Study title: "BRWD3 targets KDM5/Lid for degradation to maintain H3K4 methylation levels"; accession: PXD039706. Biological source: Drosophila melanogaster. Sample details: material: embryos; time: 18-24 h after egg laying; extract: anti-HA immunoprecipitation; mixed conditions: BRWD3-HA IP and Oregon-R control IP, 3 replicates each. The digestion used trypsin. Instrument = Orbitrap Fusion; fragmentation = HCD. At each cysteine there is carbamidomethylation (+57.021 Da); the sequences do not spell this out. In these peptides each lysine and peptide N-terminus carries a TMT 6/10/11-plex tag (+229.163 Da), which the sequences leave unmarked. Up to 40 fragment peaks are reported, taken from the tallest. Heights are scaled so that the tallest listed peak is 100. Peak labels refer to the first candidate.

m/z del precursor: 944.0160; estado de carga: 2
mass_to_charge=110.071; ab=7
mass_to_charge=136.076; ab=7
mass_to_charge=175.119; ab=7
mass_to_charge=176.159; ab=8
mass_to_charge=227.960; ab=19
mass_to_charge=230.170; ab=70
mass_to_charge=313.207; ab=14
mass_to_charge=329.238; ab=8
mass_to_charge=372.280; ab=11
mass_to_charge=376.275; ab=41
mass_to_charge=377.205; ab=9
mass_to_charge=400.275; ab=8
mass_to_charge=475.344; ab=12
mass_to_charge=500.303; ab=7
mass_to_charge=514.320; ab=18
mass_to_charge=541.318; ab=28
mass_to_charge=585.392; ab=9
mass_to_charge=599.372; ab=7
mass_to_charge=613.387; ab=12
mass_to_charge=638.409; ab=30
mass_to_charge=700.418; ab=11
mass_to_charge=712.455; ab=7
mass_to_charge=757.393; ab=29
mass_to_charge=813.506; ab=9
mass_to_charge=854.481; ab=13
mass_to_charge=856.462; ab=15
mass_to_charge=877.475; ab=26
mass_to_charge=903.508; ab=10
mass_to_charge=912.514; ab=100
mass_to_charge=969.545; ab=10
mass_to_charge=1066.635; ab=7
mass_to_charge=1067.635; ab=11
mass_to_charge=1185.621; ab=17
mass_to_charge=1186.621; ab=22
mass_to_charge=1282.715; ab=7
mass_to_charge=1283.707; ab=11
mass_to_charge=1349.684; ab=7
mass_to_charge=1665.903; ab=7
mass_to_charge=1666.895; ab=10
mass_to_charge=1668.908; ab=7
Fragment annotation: y(1) 376.275 | y(2) 475.344 | y(3) 638.409 | y(5) 854.481 | y(7) 1066.635 | y(9) 1282.715 | b(1) 377.205 | b(3)-CH4SO 541.318 | b(5)-CH4SO 757.393 | b(6)-CH4SO 856.462 | b(7)-CH4SO 969.545 | b(9)-CH4SO 1185.621 | Imm-Y 136.076 | tag ion 230.170 | b(9)-CH4SO M+1 1186.621 | y(9) M+1 1283.707
Sequence: M(+15.99)LDTDVITDYVK
Assignment confidence: 99%
Mods: oxidation on M1; Formula: C78[13C]8H141N15[15N]2O27S; Monoisotopic mass: 1886.0113 Da; Explained intensity: 49%; Bonds covered: 7 of 11; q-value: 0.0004; Protein match: Proteasome subunit alpha type-7-1 (Prosalpha4, P22769); Position in protein: 221-232; Precursor neutral mass: 1886.017 Da